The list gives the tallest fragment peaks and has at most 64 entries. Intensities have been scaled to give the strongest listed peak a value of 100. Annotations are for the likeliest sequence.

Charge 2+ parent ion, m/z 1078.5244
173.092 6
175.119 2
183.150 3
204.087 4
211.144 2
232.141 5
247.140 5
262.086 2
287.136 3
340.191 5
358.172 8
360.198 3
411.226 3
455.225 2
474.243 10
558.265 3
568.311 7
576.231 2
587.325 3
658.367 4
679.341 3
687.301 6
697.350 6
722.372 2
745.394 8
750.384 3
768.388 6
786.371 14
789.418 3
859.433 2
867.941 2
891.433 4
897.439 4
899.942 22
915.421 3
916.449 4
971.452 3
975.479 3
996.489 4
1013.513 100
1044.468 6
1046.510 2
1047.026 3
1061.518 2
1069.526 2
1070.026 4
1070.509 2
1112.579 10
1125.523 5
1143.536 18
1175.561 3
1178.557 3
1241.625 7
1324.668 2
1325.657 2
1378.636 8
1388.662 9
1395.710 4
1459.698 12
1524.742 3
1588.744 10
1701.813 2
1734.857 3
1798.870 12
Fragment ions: 173.092 (b2), 175.119 (y1), 183.150 (int(PI-CO)), 211.144 (int(PI)), 232.141 (y2), 287.136 (int(TGQ)), 358.172 (b4), 360.198 (y3), 411.226 (int(PIEA)), 455.225 (b5), 474.243 (y4), 568.311 (b6), 587.325 (y5), 658.367 (y6), 679.341 (b7-H2O), 687.301 (int(PIEAM[+15.9949]E)), 697.350 (b7), 745.394 (y7), 750.384 (b8-H2O), 768.388 (b8), 786.371 (y15-NH3++), 859.433 (y8), 867.941 (y17-CH4SO++), 891.433 (y17-NH3++), 899.942 (y17++), 915.421 (b9), 916.449 (y9), 996.489 (y10-NH3), 1013.513 (y10), 1044.468 (b10), 1069.526 (p-H2O++), 1070.026 (p-H2O++ iso1), 1112.579 (y11), 1125.523 (b11-H2O), 1143.536 (b11), 1241.625 (y12), 1324.668 (y13-CH4SO), 1388.662 (y13), 1459.698 (y14), 1524.742 (y15-CH4SO), 1588.744 (y15), 1701.813 (y16), 1798.870 (y17)
Match: ATGQPIEAM[+15.9949]EVPGNSAINQGR (prob. 99%)
Elemental formula: C88H146N28O33S | Mass error: +0.7 ppm | Explained intensity: 84% | Backbone bonds with an ion: 18 of 20 | Precursor neutral mass: 2155.034 Da

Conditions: Sample details: organism: Synechococcus; treatment: cyanophage infection. Proteolytic enzyme: trypsin. Peptides were fragmented with HCD and the spectra were recorded on Q Exactive.